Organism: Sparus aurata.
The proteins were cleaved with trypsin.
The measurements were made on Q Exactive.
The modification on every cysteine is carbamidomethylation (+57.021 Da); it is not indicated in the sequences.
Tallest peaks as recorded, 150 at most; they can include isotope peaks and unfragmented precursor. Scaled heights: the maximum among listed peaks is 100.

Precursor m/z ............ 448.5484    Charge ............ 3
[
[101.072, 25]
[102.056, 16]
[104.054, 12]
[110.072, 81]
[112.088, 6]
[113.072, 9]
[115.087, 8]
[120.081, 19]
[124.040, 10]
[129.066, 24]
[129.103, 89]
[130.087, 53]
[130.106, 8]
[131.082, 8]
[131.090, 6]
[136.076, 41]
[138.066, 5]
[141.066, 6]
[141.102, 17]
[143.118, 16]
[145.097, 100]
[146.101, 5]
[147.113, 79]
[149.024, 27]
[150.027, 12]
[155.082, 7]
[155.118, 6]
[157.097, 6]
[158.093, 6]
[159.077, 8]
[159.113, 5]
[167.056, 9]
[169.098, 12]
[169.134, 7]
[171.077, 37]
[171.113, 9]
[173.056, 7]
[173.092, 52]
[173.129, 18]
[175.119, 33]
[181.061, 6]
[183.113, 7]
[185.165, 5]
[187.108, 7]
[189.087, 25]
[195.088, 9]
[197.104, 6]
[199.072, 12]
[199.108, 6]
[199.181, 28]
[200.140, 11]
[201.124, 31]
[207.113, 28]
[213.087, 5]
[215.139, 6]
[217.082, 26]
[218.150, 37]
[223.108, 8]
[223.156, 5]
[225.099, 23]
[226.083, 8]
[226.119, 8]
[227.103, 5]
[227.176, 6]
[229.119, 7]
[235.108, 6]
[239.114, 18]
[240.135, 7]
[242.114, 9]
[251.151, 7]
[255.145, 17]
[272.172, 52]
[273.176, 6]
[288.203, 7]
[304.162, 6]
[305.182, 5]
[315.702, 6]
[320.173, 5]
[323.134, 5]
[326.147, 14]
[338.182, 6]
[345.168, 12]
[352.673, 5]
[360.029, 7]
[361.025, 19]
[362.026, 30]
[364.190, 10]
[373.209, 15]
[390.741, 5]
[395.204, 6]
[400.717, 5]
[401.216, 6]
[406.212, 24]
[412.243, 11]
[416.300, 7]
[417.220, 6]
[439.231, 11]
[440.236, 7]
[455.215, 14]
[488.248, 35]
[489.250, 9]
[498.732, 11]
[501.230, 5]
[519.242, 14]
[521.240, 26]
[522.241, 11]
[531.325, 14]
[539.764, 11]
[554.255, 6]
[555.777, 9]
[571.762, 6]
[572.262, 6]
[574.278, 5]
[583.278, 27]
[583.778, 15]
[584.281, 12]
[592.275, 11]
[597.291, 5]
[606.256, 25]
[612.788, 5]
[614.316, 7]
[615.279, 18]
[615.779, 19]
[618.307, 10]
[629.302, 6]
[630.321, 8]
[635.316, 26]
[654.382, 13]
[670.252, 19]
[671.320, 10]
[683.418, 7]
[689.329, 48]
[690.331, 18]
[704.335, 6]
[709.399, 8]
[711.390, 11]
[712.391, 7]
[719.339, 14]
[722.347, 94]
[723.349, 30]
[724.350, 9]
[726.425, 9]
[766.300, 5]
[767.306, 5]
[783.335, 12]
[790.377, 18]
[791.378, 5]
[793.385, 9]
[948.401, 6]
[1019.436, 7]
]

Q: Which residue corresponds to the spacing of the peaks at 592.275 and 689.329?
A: The observed gap, 97.054, agrees with the residue mass of proline (P), 97.053.

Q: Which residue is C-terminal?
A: Lysine [K].

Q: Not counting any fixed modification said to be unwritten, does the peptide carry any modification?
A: Yes (deamidation on N9).

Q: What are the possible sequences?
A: TDLSHTPAN[Deamidated]GMAK (confident)

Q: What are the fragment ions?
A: 104.054 M immonium, 110.072 H immonium, 129.103 y1-H2O, 130.087 y1-NH3, 130.106 y1-H2O M+1, 131.090 y1-NH3 M+1, 147.113 y1, 189.087 a2, 199.072 b2-H2O, 200.140 y2-H2O, 201.124 y2-NH3, 217.082 b2, 218.150 y2, 320.173 LSH-H2O internal, 326.147 SHT internal, 338.182 LSH internal, 345.168 y7 2+, 406.212 y4, 439.231 LSHT internal, 455.215 y9-H2O 2+, 498.732 y10-H2O 2+, 521.240 y5, 522.241 y5 M+1, 554.255 b5, 592.275 y6, 612.788 y12-H2O 2+, 689.329 y7, 690.331 y7 M+1, 790.377 y8, 791.378 y8 M+1

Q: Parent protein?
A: E1 ubiquitin-activating enzyme (uba1, A0A671UQN0), residues 64 to 76.

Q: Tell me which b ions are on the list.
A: b2 and b5.

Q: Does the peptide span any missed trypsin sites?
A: None present.